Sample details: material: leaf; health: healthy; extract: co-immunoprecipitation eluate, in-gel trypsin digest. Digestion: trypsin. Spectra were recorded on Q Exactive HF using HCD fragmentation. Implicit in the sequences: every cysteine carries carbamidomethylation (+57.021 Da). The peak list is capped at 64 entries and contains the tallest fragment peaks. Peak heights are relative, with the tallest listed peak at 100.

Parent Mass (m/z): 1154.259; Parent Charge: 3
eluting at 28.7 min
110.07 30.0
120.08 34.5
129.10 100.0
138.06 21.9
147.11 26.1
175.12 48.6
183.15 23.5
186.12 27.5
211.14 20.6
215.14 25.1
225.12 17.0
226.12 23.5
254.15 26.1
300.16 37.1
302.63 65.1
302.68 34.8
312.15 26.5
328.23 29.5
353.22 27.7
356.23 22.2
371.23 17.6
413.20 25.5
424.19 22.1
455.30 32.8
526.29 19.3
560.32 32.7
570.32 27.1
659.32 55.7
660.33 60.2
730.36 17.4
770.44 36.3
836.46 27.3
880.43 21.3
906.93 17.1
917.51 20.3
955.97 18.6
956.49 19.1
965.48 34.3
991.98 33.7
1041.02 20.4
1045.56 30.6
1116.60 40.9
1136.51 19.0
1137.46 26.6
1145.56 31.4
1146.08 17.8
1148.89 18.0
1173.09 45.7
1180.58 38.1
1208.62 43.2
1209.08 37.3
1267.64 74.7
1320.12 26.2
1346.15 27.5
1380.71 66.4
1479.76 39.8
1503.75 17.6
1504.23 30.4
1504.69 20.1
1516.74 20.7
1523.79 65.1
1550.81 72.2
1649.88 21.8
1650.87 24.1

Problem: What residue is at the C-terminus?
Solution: Arginine, R.

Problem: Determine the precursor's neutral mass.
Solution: Applying (m/z − 1.00728) × 3 yields 3459.755 Da.

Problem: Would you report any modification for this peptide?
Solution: None to report.

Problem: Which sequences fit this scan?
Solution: GKGIVDSLFQAPMGDGTHVAVLSSQEYISQGLR
Estimated probability: 99%
Other candidates: -

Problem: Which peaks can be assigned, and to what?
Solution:
H immonium 110.07
F immonium 120.08
y1+ 175.12
b2+ 186.12
b3-NH3+ 226.12
a4+ 328.23
b4+ 356.23
internal-AVLS 371.23
b5+ 455.30
y5+ 560.32
b6+ 570.32
b8+ 770.44
y7+ 836.46
b9+ 917.51
b19++ 955.97
b21++ 1041.02
b10+ 1045.56
b11+ 1116.60
y22++ 1173.09
y10+ 1180.58
y11+ 1267.64
y25++ 1346.15
y12+ 1380.71
y13+ 1479.76
y28++ 1503.75
b15+ 1516.74
y14+ 1550.81
y15+ 1649.88
y15+ M+1 1650.87

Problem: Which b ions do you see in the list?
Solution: b2, b4, b5, b6, b8, b9, b10, b11, b15, b19 and b21.

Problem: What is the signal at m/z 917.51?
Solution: The signal at m/z 917.51 is annotated b9+: the first 9 residues (GKGIVDSLF), charge 1+.

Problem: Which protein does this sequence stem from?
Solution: Ribulose bisphosphate carboxylase/oxygenase activase, chloroplastic (LOC100836073, I1IJ15), residues 79 to 111.

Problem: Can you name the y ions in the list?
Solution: y1, y5, y7, y10, y11, y12, y13, y14, y15, y22, y25 and y28.